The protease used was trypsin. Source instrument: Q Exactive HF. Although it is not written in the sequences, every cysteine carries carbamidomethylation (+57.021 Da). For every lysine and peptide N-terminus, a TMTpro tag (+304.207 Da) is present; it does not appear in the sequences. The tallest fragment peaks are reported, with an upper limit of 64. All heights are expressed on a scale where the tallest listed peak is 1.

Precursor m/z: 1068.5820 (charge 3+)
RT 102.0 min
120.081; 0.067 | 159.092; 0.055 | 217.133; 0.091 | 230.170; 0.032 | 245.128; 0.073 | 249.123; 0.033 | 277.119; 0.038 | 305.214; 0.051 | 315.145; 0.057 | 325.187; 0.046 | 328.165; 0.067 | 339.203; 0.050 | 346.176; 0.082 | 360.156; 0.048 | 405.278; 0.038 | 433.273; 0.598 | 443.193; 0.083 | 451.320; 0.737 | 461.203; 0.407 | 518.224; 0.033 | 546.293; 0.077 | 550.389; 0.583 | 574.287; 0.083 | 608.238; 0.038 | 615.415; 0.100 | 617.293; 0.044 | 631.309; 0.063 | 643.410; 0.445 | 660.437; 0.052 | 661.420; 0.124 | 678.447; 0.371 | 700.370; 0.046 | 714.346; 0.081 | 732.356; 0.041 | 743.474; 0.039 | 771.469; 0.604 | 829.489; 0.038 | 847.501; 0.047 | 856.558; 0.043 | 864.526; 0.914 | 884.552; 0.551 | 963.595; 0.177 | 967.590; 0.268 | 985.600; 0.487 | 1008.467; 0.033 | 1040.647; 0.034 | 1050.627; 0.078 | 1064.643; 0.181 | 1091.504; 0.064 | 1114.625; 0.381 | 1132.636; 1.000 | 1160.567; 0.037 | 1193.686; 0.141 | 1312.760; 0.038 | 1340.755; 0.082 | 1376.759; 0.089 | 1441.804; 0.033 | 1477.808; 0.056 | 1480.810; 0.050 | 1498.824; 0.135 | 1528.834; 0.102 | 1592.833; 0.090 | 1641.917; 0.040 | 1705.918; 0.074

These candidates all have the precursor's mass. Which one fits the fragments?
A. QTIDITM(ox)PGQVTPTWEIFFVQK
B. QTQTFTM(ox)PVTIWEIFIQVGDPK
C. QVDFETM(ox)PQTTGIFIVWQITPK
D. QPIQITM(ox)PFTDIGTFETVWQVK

Choice D (QPIQITM(ox)PFTDIGTFETVWQVK).

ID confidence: confident
Peak assignments:
451.320  y1
550.389  y2
678.447  y3
864.526  y4
963.595  y5
1064.643  y6
1193.686  y7
1340.755  y8
1441.804  y9
1498.824  y10
433.273  b1
643.410  b3
771.469  b4
884.552  b5
985.600  b6
1132.636  b7
1376.759  b9
1477.808  b10
1592.833  b11
1705.918  b12
660.437  y3-H2O
661.420  y3-NH3
847.501  y4-NH3
1480.810  y10-H2O
967.590  b6-H2O
1114.625  b7-H2O
1312.760  b9-CH4SO
1528.834  b11-CH4SO
1641.917  b12-CH4SO
405.278  a1
615.415  a3
743.474  a4
856.558  a5
217.133  internal PF-CO
245.128  internal PF
249.123  internal FT
277.119  internal FE
315.145  internal WQ
328.165  internal PFT-H2O
339.203  internal PIQ
346.176  internal PFT
461.203  internal PFTD
574.287  internal PFTDI
631.309  internal PFTDIG
700.370  internal PIQITM(ox)
120.081  immonium F
159.092  immonium W
305.214  intact tag